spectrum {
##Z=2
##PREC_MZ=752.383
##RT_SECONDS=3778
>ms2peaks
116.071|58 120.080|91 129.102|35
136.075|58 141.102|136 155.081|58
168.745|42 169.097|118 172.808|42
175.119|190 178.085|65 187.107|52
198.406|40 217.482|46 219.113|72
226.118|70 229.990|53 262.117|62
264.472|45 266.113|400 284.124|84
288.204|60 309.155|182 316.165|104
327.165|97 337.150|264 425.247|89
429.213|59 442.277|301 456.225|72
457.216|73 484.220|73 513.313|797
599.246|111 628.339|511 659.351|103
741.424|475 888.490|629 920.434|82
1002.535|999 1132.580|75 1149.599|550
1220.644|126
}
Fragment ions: y1 +R (175.119), y4 +PAV (442.277), y5 +A (513.313), y6 +D (628.339), y7 +L (741.424), y8 +F (888.490), y9 +N (1002.535), y10 +F (1149.599), y11 +A (1220.644), y12(2+) +P (659.351), b3 +EGP (284.124), y4-NH3 (425.247), y10-NH3 (1132.580), b3-H2O (266.113), b4-H2O (337.150), b5-H2O (484.220), b6-NH3 (599.246), int(PA-CO) (141.102), int(GP) (155.081), int(PA) (169.097), int(AF) (219.113), int(GPA) (226.118), int(FN) (262.117), int(PAF) (316.165), immonium F (120.080)
First choice: EGPAFNFLDAPAVR [99%]
PTMs: none | Molecular formula: C69H102N18O20 | Theoretical neutral mass: 1502.7518 Da | Share of listed intensity explained: 85% | Bonds covered: 10 of 13 | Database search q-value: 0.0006 | Organism: Homo sapiens | Neutral mass: 1502.751 Da | Stretches of unproven order: E1-G2, P11-V13

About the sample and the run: The sample analysed here came from Homo sapiens. Sample conditions: strain: HEK293T; material: cells; treatment: bait: NME4. Digestion protease: trypsin. Precursors were fragmented using HCD; instrument: Q Exactive HF.